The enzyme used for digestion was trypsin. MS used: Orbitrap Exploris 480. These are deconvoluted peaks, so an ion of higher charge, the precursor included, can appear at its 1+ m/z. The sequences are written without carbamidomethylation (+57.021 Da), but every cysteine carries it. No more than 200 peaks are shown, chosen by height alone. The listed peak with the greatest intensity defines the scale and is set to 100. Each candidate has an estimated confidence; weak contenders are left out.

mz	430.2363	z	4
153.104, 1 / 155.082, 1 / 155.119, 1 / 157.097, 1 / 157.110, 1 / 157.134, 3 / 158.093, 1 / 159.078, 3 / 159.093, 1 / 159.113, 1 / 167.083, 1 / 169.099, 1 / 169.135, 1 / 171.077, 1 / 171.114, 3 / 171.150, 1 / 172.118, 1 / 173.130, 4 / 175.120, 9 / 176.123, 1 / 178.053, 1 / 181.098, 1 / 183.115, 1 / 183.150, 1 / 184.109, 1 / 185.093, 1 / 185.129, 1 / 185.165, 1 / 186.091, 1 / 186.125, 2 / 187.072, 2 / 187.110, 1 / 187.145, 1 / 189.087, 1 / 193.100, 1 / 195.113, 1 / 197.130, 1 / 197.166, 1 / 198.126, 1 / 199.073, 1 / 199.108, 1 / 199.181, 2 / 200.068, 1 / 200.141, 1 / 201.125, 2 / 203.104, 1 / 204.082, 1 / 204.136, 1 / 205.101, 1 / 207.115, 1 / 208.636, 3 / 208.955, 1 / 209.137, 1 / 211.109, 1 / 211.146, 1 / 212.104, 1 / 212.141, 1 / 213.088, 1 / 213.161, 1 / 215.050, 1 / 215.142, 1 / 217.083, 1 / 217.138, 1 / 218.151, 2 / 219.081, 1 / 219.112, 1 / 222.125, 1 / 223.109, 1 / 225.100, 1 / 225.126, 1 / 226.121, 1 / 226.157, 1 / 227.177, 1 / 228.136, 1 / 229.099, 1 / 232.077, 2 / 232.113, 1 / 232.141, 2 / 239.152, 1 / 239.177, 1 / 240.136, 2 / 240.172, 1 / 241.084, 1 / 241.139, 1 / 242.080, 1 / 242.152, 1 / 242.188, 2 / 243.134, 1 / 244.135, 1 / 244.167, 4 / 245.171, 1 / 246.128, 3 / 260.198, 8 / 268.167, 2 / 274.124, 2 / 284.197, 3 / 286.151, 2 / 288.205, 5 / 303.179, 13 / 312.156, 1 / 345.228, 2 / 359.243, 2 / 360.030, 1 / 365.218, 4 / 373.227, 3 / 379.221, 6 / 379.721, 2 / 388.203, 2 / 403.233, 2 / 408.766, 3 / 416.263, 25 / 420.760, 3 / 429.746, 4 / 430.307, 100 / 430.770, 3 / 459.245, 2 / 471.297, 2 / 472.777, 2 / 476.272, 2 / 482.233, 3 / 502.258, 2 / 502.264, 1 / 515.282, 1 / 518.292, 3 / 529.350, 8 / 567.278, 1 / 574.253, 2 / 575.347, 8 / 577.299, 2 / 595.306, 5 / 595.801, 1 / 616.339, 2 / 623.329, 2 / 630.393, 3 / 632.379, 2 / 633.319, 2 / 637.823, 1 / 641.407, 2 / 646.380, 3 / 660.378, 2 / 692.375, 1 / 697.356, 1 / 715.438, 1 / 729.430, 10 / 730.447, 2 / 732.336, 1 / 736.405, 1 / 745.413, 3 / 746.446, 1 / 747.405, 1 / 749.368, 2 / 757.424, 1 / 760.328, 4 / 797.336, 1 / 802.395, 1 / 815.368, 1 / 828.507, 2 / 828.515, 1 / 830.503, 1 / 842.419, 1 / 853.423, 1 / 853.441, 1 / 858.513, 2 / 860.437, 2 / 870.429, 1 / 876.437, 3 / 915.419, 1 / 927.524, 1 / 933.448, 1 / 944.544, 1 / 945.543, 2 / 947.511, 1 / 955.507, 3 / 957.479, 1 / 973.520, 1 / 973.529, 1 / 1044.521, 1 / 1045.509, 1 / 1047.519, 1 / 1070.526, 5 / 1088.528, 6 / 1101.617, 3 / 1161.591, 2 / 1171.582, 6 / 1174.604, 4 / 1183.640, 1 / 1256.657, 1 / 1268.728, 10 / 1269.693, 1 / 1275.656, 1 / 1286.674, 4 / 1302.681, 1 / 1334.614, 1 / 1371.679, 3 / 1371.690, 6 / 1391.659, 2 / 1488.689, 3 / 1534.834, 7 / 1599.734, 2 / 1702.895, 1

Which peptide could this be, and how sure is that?
- KQMADTGKLN[Deamidated]TLLQR (0.98)

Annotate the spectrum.
y1	175.120
y2	303.179
y3	416.263
y3++	208.636
y4	529.350
y5	630.393
y6	745.413
y7	858.513
b3	388.203
b4	459.245
b7	732.336
b8	860.437
b9	973.520
b10	1088.528
b11++	595.306
b12	1302.681
b14+++	515.282
y1-H2O	157.110
y1-NH3	158.093
y2-NH3	286.151
y7-H2O++	420.760
b2-H2O	239.152
b2-NH3	240.136
b3-NH3++	186.091
b8-H2O	842.419
b9-H2O	955.507
b10-H2O	1070.526
b11-H2O	1171.582
y1 isotope	176.123
y3++ isotope	209.137
b2-NH3 isotope	241.139

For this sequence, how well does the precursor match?
theoretical_mz=430.2371; error=-1.8 ppm.

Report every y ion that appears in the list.
y1, y2, y3, y4, y5, y6 and y7.